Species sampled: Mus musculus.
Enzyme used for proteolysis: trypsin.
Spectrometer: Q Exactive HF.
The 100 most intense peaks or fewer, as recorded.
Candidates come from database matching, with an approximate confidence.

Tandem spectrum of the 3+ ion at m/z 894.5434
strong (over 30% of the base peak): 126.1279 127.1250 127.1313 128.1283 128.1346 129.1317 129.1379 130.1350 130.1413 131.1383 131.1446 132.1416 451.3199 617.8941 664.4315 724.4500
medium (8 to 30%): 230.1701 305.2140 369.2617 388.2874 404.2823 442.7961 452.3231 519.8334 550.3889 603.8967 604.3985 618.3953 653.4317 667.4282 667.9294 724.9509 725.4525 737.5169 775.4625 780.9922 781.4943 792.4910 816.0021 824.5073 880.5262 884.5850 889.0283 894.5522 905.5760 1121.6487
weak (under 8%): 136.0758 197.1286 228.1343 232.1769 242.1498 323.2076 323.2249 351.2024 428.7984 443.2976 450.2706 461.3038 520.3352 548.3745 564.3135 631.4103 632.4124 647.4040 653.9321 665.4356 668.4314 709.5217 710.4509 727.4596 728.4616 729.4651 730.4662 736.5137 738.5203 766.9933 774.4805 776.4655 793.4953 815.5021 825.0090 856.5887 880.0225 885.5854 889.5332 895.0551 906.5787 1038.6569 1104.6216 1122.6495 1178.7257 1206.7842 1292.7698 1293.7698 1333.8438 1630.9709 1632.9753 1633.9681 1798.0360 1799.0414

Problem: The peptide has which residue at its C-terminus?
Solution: K, lysine.

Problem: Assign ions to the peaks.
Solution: 451.3199 y(1) +K[+304.2071], 550.3889 y(2) +V, 664.4315 y(3) +N, 792.4910 y(4) +Q, 905.5760 y(5) +I, 1121.6487 y(7) +SE, 1798.0360 y(14), 737.5169 b(1) +[+304.2071]-K[+304.2071], 369.2617 b(1)²⁺, 884.5850 b(2) +F, 442.7961 b(2)²⁺, 1038.6569 b(4) +PG, 519.8334 b(4)²⁺, 617.8941 b(6)²⁺ +PV, 1333.8438 b(7) +V, 667.4282 b(7)²⁺, 724.4500 b(8)²⁺ +N, 780.9922 b(9)²⁺ +L, 824.5073 b(10)²⁺ +S, 889.0283 b(11)²⁺ +E, 647.4040 y(3)-NH3, 774.4805 y(4)-H2O, 775.4625 y(4)-NH3, 1104.6216 y(7)-NH3, 1630.9709 b(10)-NH3, 815.5021 b(10)-H2O²⁺, 816.0021 b(10)-NH3²⁺, 880.0225 b(11)-H2O²⁺, 709.5217 a(1), 856.5887 a(2), 197.1286 int PV, 228.1343 int NL, 242.1498 int IQ, 351.2024 int PGPV, 450.2706 int PGPVV, 564.3135 int PGPVVN, 305.2140 tag ion, 126.1279 reporter ion, 127.1250 reporter ion, 127.1313 reporter ion, 128.1283 reporter ion, 128.1346 reporter ion, 129.1317 reporter ion, 129.1379 reporter ion, 130.1350 reporter ion, 130.1413 reporter ion, 131.1383 reporter ion, 131.1446 reporter ion, 132.1416 reporter ion, 443.2976 b(2)²⁺+i, 452.3231 y(1)+i, 520.3352 b(4)²⁺+i, 618.3953 b(6)²⁺+i, 665.4356 y(3)+i, 667.9294 b(7)²⁺+i, 668.4314 b(7)²⁺+2i, 724.9509 b(8)²⁺+i, 725.4525 b(8)²⁺+2i, 738.5203 b(1)+i, 776.4655 y(4)-NH3+i, 781.4943 b(9)²⁺+i, 793.4953 y(4)+i, 825.0090 b(10)²⁺+i, 880.5262 b(11)-H2O²⁺+i, 885.5854 b(2)+i, 889.5332 b(11)²⁺+i, 906.5787 y(5)+i, 1122.6495 y(7)+i, 1799.0414 y(14)+i

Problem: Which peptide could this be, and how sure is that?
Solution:
- [+304.2071]-K[+304.2071]FPGPVVNLSEIQNVK[+304.2071] (99%)

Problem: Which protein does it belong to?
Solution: Small muscular protein (Smpx, Q9DC77), residues 59 to 74.

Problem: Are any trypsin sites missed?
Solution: 1, located after K1.